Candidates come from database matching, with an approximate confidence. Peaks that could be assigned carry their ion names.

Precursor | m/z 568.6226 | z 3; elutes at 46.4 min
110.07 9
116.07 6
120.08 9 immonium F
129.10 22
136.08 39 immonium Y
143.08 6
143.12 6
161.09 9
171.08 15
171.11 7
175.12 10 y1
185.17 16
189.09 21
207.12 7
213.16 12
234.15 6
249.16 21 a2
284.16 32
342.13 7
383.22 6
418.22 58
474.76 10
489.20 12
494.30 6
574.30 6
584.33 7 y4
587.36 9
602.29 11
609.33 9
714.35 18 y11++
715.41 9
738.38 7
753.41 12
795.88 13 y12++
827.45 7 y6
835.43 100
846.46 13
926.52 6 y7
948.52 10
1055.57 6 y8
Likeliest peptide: IYNEEEVN[+0.9840]KYFVR (95%)
Molecular formula: C78H114N18O25
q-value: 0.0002
Protein match: Glucose-6-phosphate 1-dehydrogenase (zwf, A0AB35FZT4)
Location: 275-287
Measured neutral mass: 1702.846 Da

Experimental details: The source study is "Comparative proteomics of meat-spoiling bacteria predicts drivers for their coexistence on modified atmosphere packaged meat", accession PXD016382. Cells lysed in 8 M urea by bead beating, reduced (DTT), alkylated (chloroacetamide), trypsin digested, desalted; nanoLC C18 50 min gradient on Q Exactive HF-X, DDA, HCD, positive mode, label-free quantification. Sample details: material: bacterial cells; medium: meat simulation medium; time: exponential growth phase. Proteins were proteolysed with trypsin. Precursors were fragmented using HCD; instrument: Q Exactive HF-X.